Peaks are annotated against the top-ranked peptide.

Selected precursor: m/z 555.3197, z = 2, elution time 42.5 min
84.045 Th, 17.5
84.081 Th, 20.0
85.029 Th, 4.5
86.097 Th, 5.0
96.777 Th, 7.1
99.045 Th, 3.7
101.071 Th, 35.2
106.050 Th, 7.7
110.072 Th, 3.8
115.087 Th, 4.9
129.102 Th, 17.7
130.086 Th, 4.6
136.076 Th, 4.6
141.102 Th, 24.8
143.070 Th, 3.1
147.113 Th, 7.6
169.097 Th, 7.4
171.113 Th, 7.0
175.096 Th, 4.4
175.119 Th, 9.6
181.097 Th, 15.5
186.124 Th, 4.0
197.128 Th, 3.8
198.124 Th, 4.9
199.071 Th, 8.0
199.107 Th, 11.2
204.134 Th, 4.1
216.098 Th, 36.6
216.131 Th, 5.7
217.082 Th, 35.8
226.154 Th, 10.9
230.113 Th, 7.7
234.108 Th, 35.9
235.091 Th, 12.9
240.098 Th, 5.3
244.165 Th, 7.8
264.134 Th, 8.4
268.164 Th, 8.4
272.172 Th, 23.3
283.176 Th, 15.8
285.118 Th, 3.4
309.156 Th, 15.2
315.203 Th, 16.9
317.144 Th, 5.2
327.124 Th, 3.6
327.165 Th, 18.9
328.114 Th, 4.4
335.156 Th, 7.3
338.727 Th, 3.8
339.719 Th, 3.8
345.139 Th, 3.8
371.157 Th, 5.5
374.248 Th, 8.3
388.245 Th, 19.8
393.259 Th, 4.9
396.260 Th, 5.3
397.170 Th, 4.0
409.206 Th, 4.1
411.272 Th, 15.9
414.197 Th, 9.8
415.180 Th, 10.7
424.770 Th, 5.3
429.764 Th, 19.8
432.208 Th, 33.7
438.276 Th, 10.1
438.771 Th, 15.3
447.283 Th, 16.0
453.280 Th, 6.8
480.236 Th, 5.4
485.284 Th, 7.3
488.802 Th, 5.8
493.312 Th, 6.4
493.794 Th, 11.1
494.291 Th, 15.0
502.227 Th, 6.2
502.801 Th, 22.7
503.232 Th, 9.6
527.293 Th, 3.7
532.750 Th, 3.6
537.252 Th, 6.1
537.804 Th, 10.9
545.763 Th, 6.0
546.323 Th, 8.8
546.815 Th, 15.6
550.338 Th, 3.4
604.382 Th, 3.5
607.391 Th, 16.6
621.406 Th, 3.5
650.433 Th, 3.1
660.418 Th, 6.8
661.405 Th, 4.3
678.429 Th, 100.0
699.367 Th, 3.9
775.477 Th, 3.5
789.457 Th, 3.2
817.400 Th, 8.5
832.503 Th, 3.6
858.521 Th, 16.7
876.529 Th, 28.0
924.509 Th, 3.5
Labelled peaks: 84.045 (imm(Q-NH3)), 84.081 (imm(K-NH3)), 101.071 (imm(Q)), 106.050 (y1), 141.102 (internal-AP-CO), 169.097 (internal-AP), 171.113 (internal-VA), 181.097 (internal-PT-H2O), 186.124 (b1), 197.128 (internal-PV), 199.107 (internal-PT), 216.098 (y2-H2O), 217.082 (y2-NH3), 226.154 (internal-PK), 230.113 (internal-TQ), 234.108 (y2), 268.164 (internal-PVA), 283.176 (b2), 309.156 (internal-PTQ-H2O), 317.144 (y3-H2O), 327.165 (internal-PTQ), 335.156 (y3), 339.719 (b6++), 388.245 (b7++), 393.259 (b3-H2O), 396.260 (internal-KPVA), 411.272 (b3), 414.197 (y4-H2O), 415.180 (y4-NH3), 429.764 (b8-H2O++), 432.208 (y4), 438.771 (b8++), 493.312 (internal-PKPVA), 493.794 (b9-H2O++), 502.801 (b9++), 607.391 (b5), 650.433 (a6), 660.418 (b6-H2O), 661.405 (b6-NH3), 678.429 (b6), 699.367 (y7), 775.477 (b7), 858.521 (b8-H2O), 876.529 (b8), 924.509 (y9)
Proposed sequence: (cam)-KPKPVAPTQS, probability 0.55; else K(cam)PKPVAPTQS, probability 0.25; else KPK(cam)PVAPTQS, probability 0.05
The site of the modification is ambiguous.
Neutral mass: 1108.625 Da

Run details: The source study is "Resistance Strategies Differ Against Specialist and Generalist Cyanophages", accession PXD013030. Digestion was done with trypsin. How were the spectra acquired? On Q Exactive, using HCD.